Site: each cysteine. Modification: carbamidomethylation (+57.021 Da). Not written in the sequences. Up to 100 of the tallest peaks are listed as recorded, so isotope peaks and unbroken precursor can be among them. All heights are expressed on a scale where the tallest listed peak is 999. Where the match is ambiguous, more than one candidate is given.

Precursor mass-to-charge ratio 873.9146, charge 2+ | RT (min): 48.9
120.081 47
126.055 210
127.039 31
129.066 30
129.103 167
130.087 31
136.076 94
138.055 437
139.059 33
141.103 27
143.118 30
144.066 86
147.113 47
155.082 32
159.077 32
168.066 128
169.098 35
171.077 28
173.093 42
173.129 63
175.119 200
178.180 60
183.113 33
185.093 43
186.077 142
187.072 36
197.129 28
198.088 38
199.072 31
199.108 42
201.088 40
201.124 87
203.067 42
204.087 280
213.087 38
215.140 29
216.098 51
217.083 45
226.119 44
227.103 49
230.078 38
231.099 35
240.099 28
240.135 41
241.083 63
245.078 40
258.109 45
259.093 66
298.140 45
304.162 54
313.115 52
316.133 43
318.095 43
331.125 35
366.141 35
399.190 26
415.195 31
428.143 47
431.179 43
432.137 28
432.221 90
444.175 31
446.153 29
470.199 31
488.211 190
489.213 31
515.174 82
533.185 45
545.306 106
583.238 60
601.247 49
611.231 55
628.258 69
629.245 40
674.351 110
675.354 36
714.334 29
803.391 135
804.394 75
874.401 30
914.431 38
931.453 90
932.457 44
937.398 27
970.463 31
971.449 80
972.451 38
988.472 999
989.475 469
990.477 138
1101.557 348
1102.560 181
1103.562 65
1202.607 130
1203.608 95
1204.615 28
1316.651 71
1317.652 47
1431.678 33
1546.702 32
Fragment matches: 175.119 (y1); 304.162 (y2); 432.221 (y3); 545.306 (y4); 674.351 (y5); 803.391 (y6); 931.453 (y7); 988.472 (y8); 1101.557 (y9); 1202.607 (y10); 1316.651 (y11); 1431.678 (y12); 1546.702 (y13); 201.124 (b2); 431.179 (b4); 415.195 (y3-NH3); 914.431 (y7-NH3); 970.463 (y8-H2O); 971.449 (y8-NH3); 183.113 (b2-H2O); 298.140 (b3-H2O); 628.258 (b6-H2O); 629.245 (b6-NH3); 173.129 (a2); 197.129 (internal-TI-H2O); 198.088 (internal-NT-H2O); 203.067 (internal-SD); 215.140 (internal-TI); 216.098 (internal-NT); 230.078 (internal-DN); 231.099 (internal-EE-CO); 240.099 (internal-QE-H2O); 241.083 (internal-EE-H2O); 258.109 (internal-QE); 259.093 (internal-EE); 313.115 (internal-DNT-H2O); 318.095 (internal-SDD); 331.125 (internal-DNT); 432.137 (internal-SDDN); 444.175 (internal-GQEE); 446.153 (internal-DDNT); 675.354 (y5 iso1); 804.394 (y6 iso1); 932.457 (y7 iso1); 972.451 (y8-NH3 iso1); 989.475 (y8 iso1); 990.477 (y8 iso2); 1102.560 (y9 iso1); 1103.562 (y9 iso2); 1203.608 (y10 iso1); 1204.615 (y10 iso2); 1317.652 (y11 iso1)
Call: LSDDNTIGQEEIQQ(+0.98)R, near certain
Formula: C70H115N21O31
Share of listed intensity explained: 60%
Cleavages seen: 13 of 14
Protein: Spectrin alpha chain, non-erythrocytic 1 (Sptan1, P16546)
Position in protein: 1830-1844
Precursor neutral mass: 1745.815 Da
Order not shown by the fragments: L1-S2

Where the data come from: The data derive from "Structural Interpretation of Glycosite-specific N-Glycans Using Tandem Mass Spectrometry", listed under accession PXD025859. The study develops StrucGP, an algorithm for interpreting site-specific N-glycan structures on intact glycopeptides from tandem mass spectra. Intact glycopeptides from mouse brain, Drosophila cells and a mixture of four standard glycoproteins were analysed, using different combinations of desalting and enrichment columns and exoglycosidase digestions (sialidase, fucosidase, hexosaminidase, galactosidase) to validate the structure assignments. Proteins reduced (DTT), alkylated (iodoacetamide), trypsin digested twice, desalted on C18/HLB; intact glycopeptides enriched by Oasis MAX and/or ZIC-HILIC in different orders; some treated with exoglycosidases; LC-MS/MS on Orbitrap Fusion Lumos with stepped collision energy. Experimental condition: organism: Mus musculus; material: brain; treatment: sialidase. Enzyme: trypsin. Instrument used: Orbitrap Fusion Lumos. Fragmentation used: HCD.